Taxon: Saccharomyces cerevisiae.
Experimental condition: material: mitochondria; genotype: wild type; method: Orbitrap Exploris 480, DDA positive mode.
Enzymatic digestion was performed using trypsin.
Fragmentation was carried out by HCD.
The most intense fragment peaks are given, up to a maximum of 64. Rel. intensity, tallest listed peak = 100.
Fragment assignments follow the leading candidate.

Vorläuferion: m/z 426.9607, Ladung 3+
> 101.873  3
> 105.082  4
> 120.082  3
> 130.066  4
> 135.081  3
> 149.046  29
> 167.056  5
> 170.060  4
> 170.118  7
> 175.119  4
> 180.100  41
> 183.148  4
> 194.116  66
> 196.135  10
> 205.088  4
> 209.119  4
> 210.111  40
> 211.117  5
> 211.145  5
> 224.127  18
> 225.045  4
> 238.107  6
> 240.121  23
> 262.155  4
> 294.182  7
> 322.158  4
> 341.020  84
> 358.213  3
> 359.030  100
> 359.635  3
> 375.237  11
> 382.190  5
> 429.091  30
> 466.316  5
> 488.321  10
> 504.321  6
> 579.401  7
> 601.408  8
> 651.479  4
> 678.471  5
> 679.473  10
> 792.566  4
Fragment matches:
ion	m/z
y1+	175.119
y2+	262.155
y3+	375.237
y4+	488.321
y5+	601.408
b4+	466.316
b5+	579.401
b6+	678.471
y3-NH3+	358.213
Top candidate: VRPLLVLLLSR
P(correct): 90%
Calculated monoisotopic mass: 1277.8547 Da
Error: +4.3 ppm
Cleavages seen: 7 of 10
Organism: Saccharomyces cerevisiae
Stretches of unproven order: V1-L4